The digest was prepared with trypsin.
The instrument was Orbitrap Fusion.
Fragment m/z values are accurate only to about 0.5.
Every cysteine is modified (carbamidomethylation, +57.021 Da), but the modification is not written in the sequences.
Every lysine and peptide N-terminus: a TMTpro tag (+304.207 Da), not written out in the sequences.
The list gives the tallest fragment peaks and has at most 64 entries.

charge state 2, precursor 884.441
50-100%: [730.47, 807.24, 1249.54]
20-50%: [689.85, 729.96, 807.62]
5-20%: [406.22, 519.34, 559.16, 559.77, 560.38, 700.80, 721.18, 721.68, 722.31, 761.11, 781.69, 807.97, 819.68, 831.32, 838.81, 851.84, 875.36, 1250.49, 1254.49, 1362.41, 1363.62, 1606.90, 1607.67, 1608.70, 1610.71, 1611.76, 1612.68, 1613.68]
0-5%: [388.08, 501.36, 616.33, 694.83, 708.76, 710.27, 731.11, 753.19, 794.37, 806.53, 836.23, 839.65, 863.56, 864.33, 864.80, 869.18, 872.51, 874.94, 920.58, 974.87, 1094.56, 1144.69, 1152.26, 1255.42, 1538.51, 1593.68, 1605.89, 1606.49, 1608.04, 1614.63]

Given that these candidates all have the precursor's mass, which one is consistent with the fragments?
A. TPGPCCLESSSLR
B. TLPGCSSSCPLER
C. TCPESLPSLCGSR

Candidate B, TLPGCSSSCPLER.

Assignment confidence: 99%
Labelled peaks: {"1249.54": "y11", "1250.49": "y11 isotope", "1362.41": "y12", "519.34": "b2", "875.36": "prec-H2O++", "406.22": "b1", "1254.49": "b9", "831.32": "y7-NH3", "920.58": "b6", "501.36": "b2-H2O", "1593.68": "b12", "1255.42": "b9 isotope", "616.33": "b3", "1094.56": "b8"}